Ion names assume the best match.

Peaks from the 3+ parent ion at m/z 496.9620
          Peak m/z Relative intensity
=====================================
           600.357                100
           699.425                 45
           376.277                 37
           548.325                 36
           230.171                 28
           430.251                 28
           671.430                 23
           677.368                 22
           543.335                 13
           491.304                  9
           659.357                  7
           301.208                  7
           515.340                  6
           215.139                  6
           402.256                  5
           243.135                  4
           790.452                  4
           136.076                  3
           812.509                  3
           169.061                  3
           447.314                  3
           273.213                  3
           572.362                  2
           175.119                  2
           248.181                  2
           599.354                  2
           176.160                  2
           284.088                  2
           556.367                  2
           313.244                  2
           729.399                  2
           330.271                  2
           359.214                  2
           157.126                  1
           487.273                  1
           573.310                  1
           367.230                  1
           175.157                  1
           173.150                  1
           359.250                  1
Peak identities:
215.139: internal-EI-CO
230.171: cleaved tag
243.135: internal-EI
273.213: a1
301.208: b1
359.250: y1-NH3
376.277: y1
402.256: a2
430.251: b2
491.304: y2
515.340: a3
543.335: b3
548.325: y3
572.362: a4
600.357: b4
659.357: y4-H2O
671.430: a5
677.368: y4
699.425: b5
790.452: y5
812.509: b6
Putative peptide: [TMT6plex]-AEIGVIEGDK[TMT6plex] (prob. 99%)
Modified residues: a TMT 6/10/11-plex tag on the N-terminus and a TMT 6/10/11-plex tag on K10
Elemental formula: C60[13C]8H115N13[15N]2O21
Calculated mass: 1487.8601 Da
Precursor error: +2.7 ppm
Intensity explained: 92%
Bond coverage: 9 of 9
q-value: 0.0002
Protein: Advillin (Avil, O88398)
Protein positions: 203-212
Organism: Mus musculus

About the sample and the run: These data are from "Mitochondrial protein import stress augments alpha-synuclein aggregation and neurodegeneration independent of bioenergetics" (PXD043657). Sample source (organism): Mus musculus. Sample conditions: material: spinal cord, Triton X-100 insoluble fraction; extract: 0.5% Triton X-100 insoluble fraction. Proteolysis was carried out with trypsin. Instrument used: Orbitrap Fusion Lumos.